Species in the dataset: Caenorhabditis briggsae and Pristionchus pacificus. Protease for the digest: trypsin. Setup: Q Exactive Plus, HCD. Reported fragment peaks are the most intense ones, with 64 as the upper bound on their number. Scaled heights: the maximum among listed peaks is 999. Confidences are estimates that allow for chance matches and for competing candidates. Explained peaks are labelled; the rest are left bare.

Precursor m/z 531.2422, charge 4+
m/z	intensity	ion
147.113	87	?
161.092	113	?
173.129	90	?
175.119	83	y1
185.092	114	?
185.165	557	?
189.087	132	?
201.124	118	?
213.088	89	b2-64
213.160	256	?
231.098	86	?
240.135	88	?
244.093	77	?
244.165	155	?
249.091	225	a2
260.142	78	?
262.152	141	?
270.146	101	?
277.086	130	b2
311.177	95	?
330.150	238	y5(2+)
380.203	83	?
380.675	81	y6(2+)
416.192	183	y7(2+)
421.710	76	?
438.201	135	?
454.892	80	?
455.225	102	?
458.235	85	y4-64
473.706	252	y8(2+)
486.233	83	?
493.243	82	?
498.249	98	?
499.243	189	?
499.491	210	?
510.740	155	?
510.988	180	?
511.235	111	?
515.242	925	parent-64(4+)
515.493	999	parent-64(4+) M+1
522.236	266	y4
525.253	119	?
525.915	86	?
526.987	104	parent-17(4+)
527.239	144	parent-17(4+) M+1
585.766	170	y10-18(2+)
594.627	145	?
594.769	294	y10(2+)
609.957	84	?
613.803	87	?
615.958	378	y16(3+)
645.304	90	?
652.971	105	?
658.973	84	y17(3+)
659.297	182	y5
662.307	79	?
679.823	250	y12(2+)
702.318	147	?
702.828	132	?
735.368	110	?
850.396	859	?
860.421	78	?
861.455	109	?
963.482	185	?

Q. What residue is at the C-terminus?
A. R (arginine).

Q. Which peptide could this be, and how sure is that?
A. M[Oxidation]ETEEKGIELDATHEM[Oxidation]AR
How sure: 0.99
Could also be: none found